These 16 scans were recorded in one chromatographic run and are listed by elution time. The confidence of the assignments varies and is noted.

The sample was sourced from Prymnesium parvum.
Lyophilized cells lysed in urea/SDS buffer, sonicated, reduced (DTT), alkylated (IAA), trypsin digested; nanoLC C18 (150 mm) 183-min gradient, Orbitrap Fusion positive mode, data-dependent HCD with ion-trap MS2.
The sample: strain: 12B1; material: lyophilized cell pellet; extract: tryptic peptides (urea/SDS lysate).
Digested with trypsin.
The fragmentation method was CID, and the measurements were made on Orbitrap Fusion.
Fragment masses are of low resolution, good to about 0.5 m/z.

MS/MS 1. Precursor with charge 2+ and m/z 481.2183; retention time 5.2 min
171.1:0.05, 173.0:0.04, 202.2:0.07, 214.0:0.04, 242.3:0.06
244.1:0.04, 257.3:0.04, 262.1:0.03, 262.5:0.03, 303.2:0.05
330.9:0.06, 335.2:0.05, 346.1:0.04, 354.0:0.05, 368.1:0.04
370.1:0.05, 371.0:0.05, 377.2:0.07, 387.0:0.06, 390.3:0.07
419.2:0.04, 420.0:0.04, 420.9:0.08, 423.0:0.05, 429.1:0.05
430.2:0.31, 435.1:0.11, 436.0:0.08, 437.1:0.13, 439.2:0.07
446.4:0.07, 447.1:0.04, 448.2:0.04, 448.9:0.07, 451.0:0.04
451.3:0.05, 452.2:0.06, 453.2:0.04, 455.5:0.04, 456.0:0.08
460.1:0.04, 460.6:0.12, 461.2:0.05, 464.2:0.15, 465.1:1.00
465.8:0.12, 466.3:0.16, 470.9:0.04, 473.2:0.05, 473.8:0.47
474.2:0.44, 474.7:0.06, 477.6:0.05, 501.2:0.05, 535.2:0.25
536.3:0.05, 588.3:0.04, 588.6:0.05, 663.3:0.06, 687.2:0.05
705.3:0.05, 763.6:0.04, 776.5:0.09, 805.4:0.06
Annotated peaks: nothing assigned
Proposed peptides: no confident match

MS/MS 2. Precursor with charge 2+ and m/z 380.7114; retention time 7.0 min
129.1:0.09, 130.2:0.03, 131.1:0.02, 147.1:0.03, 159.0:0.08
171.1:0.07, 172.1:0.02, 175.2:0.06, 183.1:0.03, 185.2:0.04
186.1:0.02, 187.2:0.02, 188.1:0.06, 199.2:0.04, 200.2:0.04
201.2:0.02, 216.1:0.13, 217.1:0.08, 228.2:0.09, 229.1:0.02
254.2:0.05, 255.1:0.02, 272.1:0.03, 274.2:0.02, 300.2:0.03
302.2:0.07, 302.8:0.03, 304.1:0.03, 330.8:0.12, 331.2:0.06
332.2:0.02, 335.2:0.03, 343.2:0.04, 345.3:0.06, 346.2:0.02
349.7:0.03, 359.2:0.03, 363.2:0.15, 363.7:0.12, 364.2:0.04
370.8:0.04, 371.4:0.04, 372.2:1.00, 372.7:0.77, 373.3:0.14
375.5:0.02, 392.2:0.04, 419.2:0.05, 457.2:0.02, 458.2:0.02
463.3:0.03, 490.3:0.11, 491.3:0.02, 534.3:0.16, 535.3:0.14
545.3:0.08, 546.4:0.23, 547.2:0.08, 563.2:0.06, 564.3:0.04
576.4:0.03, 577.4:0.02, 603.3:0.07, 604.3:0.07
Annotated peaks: nothing assigned
Proposed peptides: no confident match

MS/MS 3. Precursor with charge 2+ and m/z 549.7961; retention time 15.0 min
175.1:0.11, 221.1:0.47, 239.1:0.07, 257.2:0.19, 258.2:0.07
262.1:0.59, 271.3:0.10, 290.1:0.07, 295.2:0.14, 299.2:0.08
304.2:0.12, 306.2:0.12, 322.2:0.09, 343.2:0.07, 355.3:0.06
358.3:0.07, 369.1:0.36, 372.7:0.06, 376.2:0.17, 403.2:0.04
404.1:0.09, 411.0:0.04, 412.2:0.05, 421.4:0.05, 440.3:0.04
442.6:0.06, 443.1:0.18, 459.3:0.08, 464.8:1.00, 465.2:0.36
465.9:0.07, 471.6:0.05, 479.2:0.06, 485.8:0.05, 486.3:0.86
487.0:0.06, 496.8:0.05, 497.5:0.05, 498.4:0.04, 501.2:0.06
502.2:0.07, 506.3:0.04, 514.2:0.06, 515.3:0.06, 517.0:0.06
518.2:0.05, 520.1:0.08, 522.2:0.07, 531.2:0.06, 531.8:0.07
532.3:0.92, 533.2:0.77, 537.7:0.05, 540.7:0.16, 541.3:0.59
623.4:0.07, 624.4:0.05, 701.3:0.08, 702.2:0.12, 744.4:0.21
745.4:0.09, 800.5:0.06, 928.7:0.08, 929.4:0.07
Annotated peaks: nothing assigned
Proposed peptides: none found

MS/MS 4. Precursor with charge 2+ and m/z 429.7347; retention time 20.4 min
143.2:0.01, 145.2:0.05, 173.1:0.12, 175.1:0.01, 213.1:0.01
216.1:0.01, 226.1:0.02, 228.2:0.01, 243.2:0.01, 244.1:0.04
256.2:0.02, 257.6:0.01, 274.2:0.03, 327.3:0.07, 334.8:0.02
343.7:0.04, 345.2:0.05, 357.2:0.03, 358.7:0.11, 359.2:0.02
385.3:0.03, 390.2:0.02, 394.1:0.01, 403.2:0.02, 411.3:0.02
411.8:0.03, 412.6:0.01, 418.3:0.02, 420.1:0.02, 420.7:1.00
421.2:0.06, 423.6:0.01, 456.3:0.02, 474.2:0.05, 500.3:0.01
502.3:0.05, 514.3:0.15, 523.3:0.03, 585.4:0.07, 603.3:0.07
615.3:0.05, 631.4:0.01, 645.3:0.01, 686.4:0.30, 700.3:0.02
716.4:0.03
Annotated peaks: 256.2 (b3+), 327.3 (y3-H2O+), 345.2 (y3+), 357.2 (a4+), 358.7 (y6++), 385.3 (b4+), 420.7 (prec-H2O++), 456.3 (y4-H2O+), 474.2 (y4+), 514.3 (b5+), 585.4 (y5-H2O+), 603.3 (y5+), 716.4 (y6+)
Proposed peptides: {"AALEEGLR": "strong", "AALAEVER": "very weak"}
Mods: none; Theoretical neutral mass: 857.4607 Da; Protein match: Adenylate kinase (AB1Y20_018684, A0AB34JPU1); Position in protein: 125-132; Organism: Prymnesium parvum

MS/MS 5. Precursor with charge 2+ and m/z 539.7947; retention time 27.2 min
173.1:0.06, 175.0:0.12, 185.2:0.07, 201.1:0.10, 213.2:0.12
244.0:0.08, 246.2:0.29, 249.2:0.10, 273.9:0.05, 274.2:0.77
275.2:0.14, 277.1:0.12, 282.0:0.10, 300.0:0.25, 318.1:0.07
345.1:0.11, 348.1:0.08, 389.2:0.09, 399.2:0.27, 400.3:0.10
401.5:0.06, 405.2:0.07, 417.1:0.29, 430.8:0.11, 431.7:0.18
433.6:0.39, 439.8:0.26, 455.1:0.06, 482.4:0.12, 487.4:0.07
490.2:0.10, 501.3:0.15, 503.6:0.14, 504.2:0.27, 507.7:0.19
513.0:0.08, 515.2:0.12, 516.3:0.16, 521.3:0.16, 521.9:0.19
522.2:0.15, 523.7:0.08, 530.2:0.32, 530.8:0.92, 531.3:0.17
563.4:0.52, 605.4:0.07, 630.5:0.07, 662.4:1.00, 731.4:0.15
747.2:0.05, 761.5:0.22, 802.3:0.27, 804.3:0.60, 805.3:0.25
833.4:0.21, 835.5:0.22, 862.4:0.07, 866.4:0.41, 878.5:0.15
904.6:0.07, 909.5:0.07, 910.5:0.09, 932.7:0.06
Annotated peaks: 300.0 (b3-H2O+), 318.1 (b3+), 389.2 (a4+), 399.2 (b4-H2O+), 400.3 (y3+), 417.1 (b4+), 431.7 (y7++), 482.4 (y8++), 516.3 (b5+), 530.8 (prec-H2O++), 563.4 (y4+), 662.4 (y5+), 761.5 (y6+), 835.5 (b7+), 862.4 (y7+), 932.7 (b8+)
Proposed peptides: {"DTTVVYRPK": "very strong"}
Mods: none; Theoretical neutral mass: 1077.5819 Da; Protein match: Uncharacterized protein (AB1Y20_008689, A0AB34IS84); Position in protein: 90-98; Organism: Prymnesium parvum

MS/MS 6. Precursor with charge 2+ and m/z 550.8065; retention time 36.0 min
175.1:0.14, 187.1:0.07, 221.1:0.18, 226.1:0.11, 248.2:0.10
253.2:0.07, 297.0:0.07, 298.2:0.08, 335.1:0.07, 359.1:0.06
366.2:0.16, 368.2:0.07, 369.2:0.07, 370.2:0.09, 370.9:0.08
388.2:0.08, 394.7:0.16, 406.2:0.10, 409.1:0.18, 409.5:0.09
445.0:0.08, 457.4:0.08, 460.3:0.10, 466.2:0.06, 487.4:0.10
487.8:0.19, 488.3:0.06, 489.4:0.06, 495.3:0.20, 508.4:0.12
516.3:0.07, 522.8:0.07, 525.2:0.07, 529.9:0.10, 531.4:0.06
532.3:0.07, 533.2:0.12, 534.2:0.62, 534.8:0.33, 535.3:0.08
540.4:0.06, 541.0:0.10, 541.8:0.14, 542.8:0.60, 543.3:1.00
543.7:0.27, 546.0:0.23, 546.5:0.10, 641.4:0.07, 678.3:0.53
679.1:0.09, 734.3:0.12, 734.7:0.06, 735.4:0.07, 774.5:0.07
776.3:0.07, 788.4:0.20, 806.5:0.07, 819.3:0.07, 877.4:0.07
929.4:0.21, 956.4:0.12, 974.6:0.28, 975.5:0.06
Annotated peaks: nothing assigned
Proposed peptides: unassigned

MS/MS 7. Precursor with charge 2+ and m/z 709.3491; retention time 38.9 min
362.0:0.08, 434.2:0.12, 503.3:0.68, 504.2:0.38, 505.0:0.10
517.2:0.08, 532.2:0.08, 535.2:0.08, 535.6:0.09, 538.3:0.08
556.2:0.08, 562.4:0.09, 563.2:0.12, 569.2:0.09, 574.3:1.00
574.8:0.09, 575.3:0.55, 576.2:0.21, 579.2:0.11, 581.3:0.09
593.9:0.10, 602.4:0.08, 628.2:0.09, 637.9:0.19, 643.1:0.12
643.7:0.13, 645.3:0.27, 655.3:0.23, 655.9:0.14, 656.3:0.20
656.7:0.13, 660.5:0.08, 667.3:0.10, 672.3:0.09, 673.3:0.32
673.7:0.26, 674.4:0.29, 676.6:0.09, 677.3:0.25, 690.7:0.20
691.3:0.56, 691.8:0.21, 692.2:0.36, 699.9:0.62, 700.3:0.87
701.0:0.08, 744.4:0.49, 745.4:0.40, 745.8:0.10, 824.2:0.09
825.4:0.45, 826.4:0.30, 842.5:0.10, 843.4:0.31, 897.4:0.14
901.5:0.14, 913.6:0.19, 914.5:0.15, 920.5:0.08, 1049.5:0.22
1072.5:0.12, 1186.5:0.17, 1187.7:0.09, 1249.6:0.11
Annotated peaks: nothing assigned
Proposed peptides: unidentified

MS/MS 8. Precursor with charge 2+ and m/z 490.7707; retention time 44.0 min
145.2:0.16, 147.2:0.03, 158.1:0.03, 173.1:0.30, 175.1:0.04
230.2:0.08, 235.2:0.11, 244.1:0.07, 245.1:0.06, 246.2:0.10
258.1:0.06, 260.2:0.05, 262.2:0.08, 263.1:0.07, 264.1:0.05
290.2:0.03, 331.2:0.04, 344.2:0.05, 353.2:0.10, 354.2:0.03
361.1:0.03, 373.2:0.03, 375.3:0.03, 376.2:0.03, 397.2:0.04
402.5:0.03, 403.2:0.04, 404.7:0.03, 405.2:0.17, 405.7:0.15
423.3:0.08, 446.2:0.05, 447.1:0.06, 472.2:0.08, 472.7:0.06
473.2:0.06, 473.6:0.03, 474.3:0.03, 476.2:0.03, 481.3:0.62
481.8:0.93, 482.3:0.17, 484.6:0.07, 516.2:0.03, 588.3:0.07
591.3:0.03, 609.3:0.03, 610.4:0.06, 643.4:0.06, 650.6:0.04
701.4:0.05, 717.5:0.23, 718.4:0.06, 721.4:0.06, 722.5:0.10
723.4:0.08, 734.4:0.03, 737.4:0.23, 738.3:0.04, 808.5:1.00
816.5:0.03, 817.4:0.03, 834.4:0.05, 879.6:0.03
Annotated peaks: 147.2 (y1+), 331.2 (b3+), 476.2 (y4-H2O+), 481.8 (prec-H2O++), 816.5 (b7-H2O+), 817.4 (b7-NH3+)
Proposed peptides: {"KMARM[Oxidation]SLK": "very weak", "YRREISR picked at isotope +1": "very weak", "KM[Oxidation]ARMSLK": "very weak"}

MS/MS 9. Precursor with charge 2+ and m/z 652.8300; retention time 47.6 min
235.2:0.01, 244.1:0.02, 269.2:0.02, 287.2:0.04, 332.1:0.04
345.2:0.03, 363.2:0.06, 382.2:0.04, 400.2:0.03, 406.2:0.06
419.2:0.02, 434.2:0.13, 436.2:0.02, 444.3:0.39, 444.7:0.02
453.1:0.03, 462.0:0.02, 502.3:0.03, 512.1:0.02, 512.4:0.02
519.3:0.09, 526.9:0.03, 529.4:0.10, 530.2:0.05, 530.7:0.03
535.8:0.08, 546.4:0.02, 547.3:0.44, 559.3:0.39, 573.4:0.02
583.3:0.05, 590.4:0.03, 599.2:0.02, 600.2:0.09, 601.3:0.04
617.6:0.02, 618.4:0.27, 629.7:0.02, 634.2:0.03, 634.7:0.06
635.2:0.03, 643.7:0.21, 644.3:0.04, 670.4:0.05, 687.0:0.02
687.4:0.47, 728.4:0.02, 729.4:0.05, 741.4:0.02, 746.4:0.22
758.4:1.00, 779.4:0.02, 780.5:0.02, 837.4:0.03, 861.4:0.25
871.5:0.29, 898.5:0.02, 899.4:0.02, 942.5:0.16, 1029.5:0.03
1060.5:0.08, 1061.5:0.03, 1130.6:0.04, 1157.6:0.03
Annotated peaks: nothing assigned
Proposed peptides: unidentified

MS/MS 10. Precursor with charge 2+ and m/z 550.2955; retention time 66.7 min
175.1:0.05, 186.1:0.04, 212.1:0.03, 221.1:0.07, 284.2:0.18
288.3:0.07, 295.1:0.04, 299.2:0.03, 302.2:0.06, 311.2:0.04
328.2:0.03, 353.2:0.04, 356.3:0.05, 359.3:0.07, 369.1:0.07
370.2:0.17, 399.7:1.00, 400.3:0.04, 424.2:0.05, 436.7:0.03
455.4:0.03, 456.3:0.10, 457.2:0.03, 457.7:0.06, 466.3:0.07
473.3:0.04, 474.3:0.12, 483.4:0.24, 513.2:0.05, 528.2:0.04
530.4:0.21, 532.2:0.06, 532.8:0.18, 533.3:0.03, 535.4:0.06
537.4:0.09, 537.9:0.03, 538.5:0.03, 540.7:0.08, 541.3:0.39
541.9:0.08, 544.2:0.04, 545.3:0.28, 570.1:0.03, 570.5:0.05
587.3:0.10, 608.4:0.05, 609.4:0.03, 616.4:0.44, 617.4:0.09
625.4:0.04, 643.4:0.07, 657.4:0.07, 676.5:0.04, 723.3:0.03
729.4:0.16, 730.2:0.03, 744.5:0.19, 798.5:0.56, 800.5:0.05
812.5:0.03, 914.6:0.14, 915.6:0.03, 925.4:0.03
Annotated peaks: nothing assigned
Proposed peptides: unassigned

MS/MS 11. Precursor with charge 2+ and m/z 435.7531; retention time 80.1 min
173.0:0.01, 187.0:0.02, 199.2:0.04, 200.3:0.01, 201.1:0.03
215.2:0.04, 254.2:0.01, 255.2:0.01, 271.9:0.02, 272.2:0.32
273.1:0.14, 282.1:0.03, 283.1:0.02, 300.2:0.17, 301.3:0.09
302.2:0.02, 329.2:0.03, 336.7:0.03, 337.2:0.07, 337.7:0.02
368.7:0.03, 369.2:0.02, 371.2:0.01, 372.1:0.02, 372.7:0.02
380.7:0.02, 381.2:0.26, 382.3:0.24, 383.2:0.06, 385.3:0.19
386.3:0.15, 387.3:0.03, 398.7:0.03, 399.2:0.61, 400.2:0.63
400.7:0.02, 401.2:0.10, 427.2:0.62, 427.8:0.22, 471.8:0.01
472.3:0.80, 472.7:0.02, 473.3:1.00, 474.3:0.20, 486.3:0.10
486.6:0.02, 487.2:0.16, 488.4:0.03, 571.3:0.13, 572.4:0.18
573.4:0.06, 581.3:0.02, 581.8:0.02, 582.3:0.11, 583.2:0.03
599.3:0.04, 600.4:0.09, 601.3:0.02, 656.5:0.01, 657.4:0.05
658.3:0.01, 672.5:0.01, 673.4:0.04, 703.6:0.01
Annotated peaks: 272.2 (y2+), 282.1 (b3-H2O+), 300.2 (b3+), 385.3 (y3+), 427.2 (prec-H2O++), 486.3 (b5+), 571.3 (y5+), 581.3 (b6-H2O+), 599.3 (b6+)
Proposed peptides: {"GLESVLPR": "weak"}

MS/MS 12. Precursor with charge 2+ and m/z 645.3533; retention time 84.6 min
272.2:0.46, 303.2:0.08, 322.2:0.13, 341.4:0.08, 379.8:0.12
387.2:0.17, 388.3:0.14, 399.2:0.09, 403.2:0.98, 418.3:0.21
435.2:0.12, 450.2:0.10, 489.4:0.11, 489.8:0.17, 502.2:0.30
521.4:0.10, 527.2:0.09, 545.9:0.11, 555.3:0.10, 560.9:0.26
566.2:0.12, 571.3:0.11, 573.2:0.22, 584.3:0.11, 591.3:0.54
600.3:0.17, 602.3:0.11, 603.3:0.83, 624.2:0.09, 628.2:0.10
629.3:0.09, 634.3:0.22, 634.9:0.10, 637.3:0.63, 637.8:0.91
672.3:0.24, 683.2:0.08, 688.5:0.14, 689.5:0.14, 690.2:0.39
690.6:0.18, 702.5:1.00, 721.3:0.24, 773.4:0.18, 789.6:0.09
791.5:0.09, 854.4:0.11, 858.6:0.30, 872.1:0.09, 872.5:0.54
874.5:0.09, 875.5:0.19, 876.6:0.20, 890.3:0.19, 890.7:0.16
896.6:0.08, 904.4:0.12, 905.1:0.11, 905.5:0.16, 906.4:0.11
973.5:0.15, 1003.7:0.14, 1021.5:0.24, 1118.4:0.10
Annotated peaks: nothing assigned
Proposed peptides: no confident match

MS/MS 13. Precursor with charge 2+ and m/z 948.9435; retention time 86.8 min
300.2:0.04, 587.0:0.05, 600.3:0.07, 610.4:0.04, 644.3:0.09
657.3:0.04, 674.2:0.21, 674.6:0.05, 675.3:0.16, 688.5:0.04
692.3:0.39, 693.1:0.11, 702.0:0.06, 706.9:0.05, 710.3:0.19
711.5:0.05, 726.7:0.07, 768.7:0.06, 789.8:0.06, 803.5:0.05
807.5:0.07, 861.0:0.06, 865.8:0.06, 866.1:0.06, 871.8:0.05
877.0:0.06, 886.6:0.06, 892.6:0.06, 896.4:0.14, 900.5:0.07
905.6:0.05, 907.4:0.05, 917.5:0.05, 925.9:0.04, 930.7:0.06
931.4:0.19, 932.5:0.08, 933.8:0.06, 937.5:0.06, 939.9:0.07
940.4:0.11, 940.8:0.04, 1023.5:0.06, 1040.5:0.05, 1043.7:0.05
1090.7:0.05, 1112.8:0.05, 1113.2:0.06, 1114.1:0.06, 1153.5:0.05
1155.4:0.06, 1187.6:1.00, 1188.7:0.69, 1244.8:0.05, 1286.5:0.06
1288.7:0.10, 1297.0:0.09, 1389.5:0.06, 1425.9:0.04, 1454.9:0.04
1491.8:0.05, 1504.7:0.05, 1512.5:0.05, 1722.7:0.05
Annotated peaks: 644.3 (y5+), 692.3 (b7-H2O+), 693.1 (b7-H2O+ M+1), 710.3 (b7+), 711.5 (b7+ M+1), 886.6 (b9-H2O+), 1187.6 (y9+), 1188.7 (y9+ M+1), 1288.7 (y10+), 1491.8 (b13-H2O+), 1722.7 (b15+)
Proposed peptides: {"ASSFDTTPPWYQQNVR": "very strong"}
Mods: none; Theoretical neutral mass: 1895.8802 Da; Protein match: RGS domain-containing protein (AB1Y20_009988, A0AB34K3N5); Position in protein: 185-200; Organism: Prymnesium parvum

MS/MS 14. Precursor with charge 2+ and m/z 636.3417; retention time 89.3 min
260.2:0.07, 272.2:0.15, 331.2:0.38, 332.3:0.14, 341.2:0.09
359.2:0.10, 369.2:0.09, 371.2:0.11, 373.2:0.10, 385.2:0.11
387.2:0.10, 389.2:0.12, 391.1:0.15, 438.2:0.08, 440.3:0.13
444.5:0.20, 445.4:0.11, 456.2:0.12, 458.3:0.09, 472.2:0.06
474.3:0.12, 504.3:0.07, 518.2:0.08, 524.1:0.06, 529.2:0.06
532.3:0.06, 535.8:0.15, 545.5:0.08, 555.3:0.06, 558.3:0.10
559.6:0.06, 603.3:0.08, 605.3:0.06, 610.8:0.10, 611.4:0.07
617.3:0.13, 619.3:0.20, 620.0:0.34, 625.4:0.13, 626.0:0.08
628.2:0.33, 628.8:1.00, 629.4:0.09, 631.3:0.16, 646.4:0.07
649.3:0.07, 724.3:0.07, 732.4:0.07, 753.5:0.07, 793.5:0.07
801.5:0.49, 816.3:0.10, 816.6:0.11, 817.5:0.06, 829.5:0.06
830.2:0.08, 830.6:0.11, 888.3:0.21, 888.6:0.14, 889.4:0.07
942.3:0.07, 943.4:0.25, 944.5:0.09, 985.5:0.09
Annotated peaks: nothing assigned
Proposed peptides: none found

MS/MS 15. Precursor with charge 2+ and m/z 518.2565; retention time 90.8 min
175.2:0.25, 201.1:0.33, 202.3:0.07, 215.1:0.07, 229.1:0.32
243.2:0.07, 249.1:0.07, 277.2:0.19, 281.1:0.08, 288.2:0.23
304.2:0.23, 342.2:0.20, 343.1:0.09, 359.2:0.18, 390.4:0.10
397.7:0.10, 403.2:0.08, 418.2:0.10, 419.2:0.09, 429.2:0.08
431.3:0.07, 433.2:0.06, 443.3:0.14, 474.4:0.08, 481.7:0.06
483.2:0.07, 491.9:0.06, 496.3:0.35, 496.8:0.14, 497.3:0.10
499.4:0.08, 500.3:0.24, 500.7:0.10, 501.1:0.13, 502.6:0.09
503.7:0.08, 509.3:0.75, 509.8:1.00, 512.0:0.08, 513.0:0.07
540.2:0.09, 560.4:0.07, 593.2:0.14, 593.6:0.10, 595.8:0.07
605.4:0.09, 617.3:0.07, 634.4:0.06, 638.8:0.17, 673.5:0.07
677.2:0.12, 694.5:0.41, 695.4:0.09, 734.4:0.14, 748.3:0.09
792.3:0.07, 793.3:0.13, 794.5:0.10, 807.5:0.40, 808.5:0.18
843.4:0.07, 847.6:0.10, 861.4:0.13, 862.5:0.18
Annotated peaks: nothing assigned
Proposed peptides: no peptide assigned

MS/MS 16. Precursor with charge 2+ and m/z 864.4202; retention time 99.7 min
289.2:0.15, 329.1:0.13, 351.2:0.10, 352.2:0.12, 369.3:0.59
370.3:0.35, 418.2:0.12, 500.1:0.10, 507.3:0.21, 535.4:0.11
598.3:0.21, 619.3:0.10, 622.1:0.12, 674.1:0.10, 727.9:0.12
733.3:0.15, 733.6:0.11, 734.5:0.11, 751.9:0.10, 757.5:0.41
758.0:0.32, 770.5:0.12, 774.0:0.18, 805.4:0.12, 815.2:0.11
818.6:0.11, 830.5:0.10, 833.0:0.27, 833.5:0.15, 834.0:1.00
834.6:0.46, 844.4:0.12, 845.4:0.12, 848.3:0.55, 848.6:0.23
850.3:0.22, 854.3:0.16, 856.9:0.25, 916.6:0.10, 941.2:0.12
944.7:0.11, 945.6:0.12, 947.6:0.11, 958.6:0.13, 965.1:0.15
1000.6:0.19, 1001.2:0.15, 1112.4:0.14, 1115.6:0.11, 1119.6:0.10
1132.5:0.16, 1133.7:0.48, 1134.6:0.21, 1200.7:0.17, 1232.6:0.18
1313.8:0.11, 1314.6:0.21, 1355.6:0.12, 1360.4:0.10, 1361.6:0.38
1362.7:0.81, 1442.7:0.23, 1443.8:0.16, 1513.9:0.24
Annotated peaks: nothing assigned
Proposed peptides: unidentified